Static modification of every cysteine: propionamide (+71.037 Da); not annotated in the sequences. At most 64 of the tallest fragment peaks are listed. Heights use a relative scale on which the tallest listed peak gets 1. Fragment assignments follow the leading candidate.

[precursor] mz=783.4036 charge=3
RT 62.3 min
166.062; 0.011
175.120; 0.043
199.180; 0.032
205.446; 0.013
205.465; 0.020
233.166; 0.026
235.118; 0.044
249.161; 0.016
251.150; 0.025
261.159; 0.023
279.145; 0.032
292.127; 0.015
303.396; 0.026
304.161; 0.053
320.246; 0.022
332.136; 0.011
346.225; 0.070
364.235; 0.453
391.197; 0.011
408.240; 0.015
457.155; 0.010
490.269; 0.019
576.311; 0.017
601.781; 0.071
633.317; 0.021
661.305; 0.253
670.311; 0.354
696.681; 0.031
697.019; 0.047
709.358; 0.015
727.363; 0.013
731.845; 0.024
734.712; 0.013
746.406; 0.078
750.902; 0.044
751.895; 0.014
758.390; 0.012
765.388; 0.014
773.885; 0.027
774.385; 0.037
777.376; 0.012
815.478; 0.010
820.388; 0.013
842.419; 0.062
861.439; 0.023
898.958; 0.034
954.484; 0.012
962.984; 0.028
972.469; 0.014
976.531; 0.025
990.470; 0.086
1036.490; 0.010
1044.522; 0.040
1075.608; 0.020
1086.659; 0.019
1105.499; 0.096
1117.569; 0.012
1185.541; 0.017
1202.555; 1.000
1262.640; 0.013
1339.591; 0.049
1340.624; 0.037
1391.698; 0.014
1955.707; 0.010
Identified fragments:
y1 175.120
a2 233.166
b2 261.159
y2 304.161
y6^2 408.240
y16^3 696.681
y16^3 M+1 697.019
y11^2 709.358
y12-NH3^2 765.388
y12^2 773.885
y12^2 M+1 774.385
y6 815.478
y13^2 842.419
y14^2 898.958
y15-NH3^2 954.484
y15^2 962.984
y16^2 1044.522
Rank 1: FLYQLHETEKEDLIREER
Estimated confidence: high
Modifications: none
Calculated mass: 2347.1808 Da
Precursor error: +3.5 ppm
Intensity explained: 14%
Protein: U5 small nuclear ribonucleoprotein 200 kDa helicase (SNRNP200, O75643)
Position in protein: 359-376
Taxon: Homo sapiens
Observed mass: 2347.189 Da
Order not shown by the fragments: F1-L2, T8-D12, L13-E16

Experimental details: Species sampled: Homo sapiens. Whole cell lysates pulled down with anti-Flag affinity gel; eluates run on SDS-PAGE, Coomassie-stained, all bands excised and in-gel digested; LC-MS/MS on Q Exactive HF; proteins searched against human UniProt at 1% FDR. The proteins underwent trypsin digestion. The instrument in this experiment was Q Exactive HF; ions were fragmented by HCD.